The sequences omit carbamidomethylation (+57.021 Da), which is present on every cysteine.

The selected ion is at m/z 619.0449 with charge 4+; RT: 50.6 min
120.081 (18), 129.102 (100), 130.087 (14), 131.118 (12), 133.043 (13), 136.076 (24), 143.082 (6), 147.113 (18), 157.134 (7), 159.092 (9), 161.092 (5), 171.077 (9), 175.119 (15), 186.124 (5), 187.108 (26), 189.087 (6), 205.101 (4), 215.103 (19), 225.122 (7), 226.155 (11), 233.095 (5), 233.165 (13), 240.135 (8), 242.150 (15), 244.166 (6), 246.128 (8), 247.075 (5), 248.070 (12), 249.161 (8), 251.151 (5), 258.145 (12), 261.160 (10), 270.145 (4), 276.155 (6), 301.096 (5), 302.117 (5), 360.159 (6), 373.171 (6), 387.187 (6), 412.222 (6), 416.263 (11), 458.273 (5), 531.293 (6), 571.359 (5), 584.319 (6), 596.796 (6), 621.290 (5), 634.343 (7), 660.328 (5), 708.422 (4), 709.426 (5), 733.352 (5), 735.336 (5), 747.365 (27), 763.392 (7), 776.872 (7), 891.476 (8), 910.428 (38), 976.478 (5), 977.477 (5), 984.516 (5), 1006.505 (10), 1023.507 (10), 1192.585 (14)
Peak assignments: 147.113 y1+; 276.155 y2+; 634.343 y5+; 891.476 y7+; 1006.505 y8+; 1192.585 y9+; 596.796 y9++; 733.352 y11++; 776.872 y12++; 242.150 b2+; 129.102 y1-H2O+; 130.087 y1-NH3+; 258.145 y2-H2O+; 387.187 y3-H2O+; 225.122 b2-NH3+; 412.222 b4-H2O+; 373.171 int DEK; 133.043 immonium C(cam); 159.092 immonium W
Leading candidate: LQSTMTSTASCIWDEKTKEEK - 90%
PTMs: only the fixed ones
Elemental formula: C103H169N27O39S2
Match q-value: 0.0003
Protein: Oligoendopeptidase F, putative (TDE_2001, Q73L64)
Species: Treponema denticola
Neutral mass: 2472.150 Da

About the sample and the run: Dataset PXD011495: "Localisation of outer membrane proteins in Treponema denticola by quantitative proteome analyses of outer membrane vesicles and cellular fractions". Material from Treponema denticola ATCC 35405 was analysed. Recorded for this sample: strain: ATCC 35405. The proteins were cleaved with trypsin. Fragmentation by HCD; spectra measured on Q Exactive.